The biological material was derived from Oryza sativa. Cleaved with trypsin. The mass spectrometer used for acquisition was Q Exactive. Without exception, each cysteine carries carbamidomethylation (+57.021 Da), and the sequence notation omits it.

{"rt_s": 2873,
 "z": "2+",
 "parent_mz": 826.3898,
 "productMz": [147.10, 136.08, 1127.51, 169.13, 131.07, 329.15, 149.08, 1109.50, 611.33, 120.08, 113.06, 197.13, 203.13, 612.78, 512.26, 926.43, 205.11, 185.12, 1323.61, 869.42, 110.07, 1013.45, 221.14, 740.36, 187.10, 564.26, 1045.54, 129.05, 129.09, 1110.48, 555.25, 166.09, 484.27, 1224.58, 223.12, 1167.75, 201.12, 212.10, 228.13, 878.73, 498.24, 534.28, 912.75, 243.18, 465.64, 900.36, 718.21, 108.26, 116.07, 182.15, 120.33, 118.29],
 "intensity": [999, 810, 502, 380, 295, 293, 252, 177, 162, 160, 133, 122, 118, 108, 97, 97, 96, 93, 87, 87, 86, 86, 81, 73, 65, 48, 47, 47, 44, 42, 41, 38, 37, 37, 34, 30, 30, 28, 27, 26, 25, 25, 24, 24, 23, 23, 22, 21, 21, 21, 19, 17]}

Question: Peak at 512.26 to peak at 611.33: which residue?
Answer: Here the gap is 99.07, a match for valine (V) with its residue mass of 99.07.

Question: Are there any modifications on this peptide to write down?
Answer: Negative.

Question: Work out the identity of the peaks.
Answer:
* 166.09 = y1 +F
* 329.15 = y2 +Y
* 228.13 = b2 +IN
* 512.26 = b4 +FH
* 611.33 = b5 +V
* 740.36 = b6 +E
* 869.42 = b7 +E
* 926.43 = b8 +G
* 1013.45 = b9 +S
* 1127.51 = b10 +N
* 564.26 = b10(2+)
* 1224.58 = b11 +P
* 612.78 = b11(2+)
* 1323.61 = b12 +V
* 498.24 = b9-H2O(2+)
* 1109.50 = b10-H2O
* 1110.48 = b10-NH3
* 555.25 = b10-H2O(2+)
* 484.27 = a4
* 169.13 = int PV-CO
* 197.13 = int PV
* 212.10 = int NP
* 110.07 = imm. H
* 120.08 = imm. F
* 136.08 = imm. Y

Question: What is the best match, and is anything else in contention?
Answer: {"INFHVEEGSNPVYF": 0.99}